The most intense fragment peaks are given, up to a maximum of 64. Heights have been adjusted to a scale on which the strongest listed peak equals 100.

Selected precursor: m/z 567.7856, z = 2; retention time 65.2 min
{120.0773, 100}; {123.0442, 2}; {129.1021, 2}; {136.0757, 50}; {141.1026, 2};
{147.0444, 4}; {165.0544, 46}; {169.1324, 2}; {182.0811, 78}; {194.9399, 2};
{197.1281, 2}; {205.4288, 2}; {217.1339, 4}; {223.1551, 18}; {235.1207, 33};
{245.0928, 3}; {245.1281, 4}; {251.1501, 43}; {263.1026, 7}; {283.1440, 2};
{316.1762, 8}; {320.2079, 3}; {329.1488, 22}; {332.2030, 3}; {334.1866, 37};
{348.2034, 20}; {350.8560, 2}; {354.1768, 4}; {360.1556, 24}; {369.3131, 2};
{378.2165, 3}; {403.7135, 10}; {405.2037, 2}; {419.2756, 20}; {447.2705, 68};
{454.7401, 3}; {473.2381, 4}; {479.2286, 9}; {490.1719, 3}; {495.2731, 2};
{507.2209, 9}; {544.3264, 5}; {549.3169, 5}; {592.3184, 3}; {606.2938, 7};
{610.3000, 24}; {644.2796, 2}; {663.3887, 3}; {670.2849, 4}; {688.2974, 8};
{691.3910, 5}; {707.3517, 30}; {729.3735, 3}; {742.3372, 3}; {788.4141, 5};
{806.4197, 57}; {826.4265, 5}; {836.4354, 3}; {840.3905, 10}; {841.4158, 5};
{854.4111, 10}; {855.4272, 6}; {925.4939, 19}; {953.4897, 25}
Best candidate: VPHIPFDFY
Estimated confidence: 0.99
Modified residues: none
Calculated monoisotopic mass: 1133.5546 Da
Precursor error: +1.8 ppm
Explained intensity: 69%
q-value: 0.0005
Species: Homo sapiens
Precursor neutral mass: 1133.557 Da
Order not shown by the fragments: V1-P2
Assignments: 182.0811 y1, 447.2705 b4, 806.4197 b7, 136.0757 immonium Y, 251.1501 int. HI, 334.1866 b3, 235.1207 int. PH, 707.3517 int. PHIPFD, 953.4897 b8, 360.1556 int. PFD, 329.1488 y2, 348.2034 int. PHI, 419.2756 a4, 925.4939 a8, 223.1551 int. HI-CO, 403.7135 b7^2, 507.2209 int. PFDF, 316.1762 b3-H2O, 688.2974 y5, 263.1026 int. FD, 691.3910 b6, 788.4141 b7-H2O, 544.3264 b5, 217.1339 int. PF-CO, 670.2849 y5-H2O, 245.1281 int. PF, 473.2381 int. IPFD, 495.2731 int. HIPF, 169.1324 a2, 197.1281 b2

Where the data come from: Sample: Homo sapiens. Experimental condition: strain: C1R.B*07:02; material: B-lymphoblastoid cells; genotype: transfected with HLA-B*07:02; treatment: uninfected; extract: HLA class I peptides immunopurified with W6/32 antibody; fraction: pool 5. A protease was not used on the sample before the peptides were measured. The mass spectrometer was Q Exactive.